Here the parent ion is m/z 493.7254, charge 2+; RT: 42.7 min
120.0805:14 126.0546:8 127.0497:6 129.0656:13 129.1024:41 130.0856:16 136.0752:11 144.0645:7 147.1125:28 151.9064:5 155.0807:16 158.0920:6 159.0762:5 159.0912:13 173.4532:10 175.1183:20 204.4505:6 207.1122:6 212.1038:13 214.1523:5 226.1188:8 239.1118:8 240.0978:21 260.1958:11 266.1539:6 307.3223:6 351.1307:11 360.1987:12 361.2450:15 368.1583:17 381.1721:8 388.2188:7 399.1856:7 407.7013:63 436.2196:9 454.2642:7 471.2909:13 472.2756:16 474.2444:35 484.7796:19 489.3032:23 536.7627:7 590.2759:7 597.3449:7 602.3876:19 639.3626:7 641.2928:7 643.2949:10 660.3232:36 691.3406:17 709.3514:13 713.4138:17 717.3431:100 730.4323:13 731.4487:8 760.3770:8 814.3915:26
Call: GDPGWNGQR
Probability: 0.99
Elemental formula: C41H59N15O14
Calculated monoisotopic mass: 985.4366 Da
Mass error: -0.3 ppm
Intensity explained: 38%
Backbone bonds with an ion: 6 of 8
Source protein: Calcium homeostasis endoplasmic reticulum protein (CHERP, Q8IWX8)
Residues: 468-476
Taxon: Homo sapiens
Neutral mass: 985.436 Da
Peak annotations:
mz,ion
175.1183,y1
360.1987,y3
474.2444,y4
660.3232,y5
717.3431,y6
814.3915,y7
407.7013,y7++
158.0920,y1-NH3
643.2949,y5-NH3
399.1856,y7-NH3++
159.0912,W immonium

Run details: The sample comes from Homo sapiens. The protease here was trypsin. Instrument: Orbitrap Fusion, HCD.